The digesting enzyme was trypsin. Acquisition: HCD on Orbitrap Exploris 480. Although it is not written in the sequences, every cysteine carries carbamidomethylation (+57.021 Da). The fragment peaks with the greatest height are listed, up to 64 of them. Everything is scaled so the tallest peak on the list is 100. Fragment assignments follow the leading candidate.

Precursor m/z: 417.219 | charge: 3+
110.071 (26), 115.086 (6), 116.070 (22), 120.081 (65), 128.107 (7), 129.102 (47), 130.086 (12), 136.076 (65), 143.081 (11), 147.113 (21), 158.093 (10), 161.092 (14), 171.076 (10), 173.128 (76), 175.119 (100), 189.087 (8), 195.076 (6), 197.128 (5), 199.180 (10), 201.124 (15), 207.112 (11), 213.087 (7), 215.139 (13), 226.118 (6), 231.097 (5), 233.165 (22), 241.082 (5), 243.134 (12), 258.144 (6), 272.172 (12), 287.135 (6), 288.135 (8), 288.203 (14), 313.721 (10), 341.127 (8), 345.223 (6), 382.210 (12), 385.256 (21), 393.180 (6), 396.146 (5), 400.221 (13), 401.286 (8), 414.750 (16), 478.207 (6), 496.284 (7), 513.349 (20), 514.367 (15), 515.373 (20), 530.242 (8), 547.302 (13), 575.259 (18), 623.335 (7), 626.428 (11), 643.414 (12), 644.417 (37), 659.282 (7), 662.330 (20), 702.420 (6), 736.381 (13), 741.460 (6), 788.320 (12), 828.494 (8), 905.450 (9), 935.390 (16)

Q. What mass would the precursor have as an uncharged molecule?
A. 1248.635 Da. Working: subtract the proton mass 1.00728 from the m/z, then multiply by 3.

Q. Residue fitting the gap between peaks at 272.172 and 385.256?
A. The step is 113.084; leucine or isoleucine (L/I) has residue mass 113.084 and matches it.

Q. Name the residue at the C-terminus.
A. R = arginine.

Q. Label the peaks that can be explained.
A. 136.076 -> imm Y, 158.093 -> y1-NH3, 175.119 -> y1, 231.097 -> a2, 241.082 -> b2-H2O, 272.172 -> y2, 313.721 -> y5^2, 385.256 -> y3, 414.750 -> y7^2, 496.284 -> y8^2, 513.349 -> y4, 741.460 -> y6, 828.494 -> y7

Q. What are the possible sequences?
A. EEYSDLKLPR - 99%
Probable co-eluting peptide: SIIFEEHMDK (3+), giving 147.113 -> y1, 201.124 -> b2, 393.180 -> y3, 530.242 -> y4, 659.282 -> y5, 788.320 -> y6, 935.390 -> y7